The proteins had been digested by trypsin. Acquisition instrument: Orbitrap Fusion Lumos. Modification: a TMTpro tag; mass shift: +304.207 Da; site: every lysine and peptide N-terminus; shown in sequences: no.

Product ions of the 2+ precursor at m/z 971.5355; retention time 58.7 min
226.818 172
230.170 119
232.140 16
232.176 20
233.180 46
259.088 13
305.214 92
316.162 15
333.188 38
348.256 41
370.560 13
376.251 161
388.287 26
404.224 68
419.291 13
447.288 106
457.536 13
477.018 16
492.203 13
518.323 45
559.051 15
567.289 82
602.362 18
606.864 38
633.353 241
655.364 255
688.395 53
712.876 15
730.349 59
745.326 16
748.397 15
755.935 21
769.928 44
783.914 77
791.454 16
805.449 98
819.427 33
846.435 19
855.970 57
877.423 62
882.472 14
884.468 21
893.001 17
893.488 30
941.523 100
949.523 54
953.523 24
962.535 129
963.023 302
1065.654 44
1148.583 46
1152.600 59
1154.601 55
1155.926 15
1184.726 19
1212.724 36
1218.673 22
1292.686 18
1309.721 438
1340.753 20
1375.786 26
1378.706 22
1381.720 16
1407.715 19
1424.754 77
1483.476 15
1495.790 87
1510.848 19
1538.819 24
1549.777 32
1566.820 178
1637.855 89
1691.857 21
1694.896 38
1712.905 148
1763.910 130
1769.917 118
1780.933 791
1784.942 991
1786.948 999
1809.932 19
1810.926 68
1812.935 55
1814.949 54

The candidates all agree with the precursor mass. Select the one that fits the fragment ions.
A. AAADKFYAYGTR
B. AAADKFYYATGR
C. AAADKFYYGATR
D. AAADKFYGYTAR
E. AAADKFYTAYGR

B (AAADKFYYATGR). b and y ions matched in the spectrum: 23 for A, 26 for B, 23 for C, 21 for D and 23 for E.

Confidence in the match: almost certain, 99%
Annotated peaks: y8+ at 1309.721 | prec-NH3++ at 963.023 | y8++ at 655.364 | b4+ at 633.353 | y11+ at 1566.820 | b1+ at 376.251 | prec-H2O++ at 962.535 | b2+ at 447.288 | b9++ at 805.449 | intact tag at 305.214 | y10+ at 1495.790 | y5+ at 567.289 | y9+ at 1424.754 | y11++ at 783.914 | y4+ at 404.224 | y7+ at 877.423 | y6+ at 730.349 | b10++ at 855.970 | b7++ at 688.395 | b3+ at 518.323 | b8++ at 769.928 | b5+ at 1065.654 | a1+ at 348.256 | y3+ at 333.188 | b6++ at 606.864 | b6+ at 1212.724 | b7+ at 1375.786 | y9-NH3+ at 1407.715 | a6+ at 1184.726 | y8-NH3+ at 1292.686 | y2+ at 232.140 | y9++ at 712.876 | y3-NH3+ at 316.162 | y10++ at 748.397 | a2+ at 419.291